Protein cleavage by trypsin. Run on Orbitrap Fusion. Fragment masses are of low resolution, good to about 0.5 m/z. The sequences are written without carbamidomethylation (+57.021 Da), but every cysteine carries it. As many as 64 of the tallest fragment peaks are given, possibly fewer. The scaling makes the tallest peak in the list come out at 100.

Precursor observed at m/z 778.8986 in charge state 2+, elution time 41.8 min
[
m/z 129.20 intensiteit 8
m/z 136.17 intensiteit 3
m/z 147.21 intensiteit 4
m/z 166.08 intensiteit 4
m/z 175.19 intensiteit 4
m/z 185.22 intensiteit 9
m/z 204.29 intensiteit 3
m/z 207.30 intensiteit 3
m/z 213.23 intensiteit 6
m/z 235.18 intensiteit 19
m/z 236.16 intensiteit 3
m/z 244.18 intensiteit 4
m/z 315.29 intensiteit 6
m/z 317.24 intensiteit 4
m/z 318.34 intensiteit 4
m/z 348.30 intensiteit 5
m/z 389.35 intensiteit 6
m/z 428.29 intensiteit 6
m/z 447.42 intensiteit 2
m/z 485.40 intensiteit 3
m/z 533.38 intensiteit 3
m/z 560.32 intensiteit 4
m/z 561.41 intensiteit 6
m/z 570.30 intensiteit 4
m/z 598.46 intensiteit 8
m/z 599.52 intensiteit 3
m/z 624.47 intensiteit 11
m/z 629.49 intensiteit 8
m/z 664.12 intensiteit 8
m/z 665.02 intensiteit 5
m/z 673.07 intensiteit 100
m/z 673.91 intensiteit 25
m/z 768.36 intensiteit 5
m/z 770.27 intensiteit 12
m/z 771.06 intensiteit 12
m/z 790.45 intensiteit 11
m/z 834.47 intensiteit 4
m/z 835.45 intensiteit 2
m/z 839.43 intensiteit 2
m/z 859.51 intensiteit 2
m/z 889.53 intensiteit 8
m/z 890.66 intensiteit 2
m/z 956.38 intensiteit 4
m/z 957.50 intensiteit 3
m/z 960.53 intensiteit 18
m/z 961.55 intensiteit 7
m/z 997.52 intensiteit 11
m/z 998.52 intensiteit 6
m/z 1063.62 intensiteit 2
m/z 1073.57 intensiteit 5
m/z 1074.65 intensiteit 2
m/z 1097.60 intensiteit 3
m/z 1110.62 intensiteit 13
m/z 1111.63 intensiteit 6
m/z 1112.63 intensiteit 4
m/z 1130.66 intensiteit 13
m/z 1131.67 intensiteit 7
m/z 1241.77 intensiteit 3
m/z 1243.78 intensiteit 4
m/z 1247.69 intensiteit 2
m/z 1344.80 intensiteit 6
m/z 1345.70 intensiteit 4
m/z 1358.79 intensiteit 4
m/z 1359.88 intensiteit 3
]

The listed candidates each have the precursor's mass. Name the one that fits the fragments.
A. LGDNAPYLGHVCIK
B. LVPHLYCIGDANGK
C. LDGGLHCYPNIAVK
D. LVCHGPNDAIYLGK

The answer is B.

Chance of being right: 99%
Peak labels: 129.20 -> y1-H2O | 136.17 -> immonium Y | 147.21 -> y1 | 185.22 -> a2 | 204.29 -> y2 | 213.23 -> b2 | 389.35 -> y4 | 447.42 -> b4 | 560.32 -> b5 | 561.41 -> y6 | 624.47 -> y11^2 | 673.07 -> y12^2 | 770.27 -> precursor-H2O^2 | 834.47 -> y8 | 835.45 -> y8 M+1 | 997.52 -> y9 | 998.52 -> y9 M+1 | 1110.62 -> y10 | 1111.63 -> y10 M+1 | 1247.69 -> y11 | 1344.80 -> y12 | 1345.70 -> y12 M+1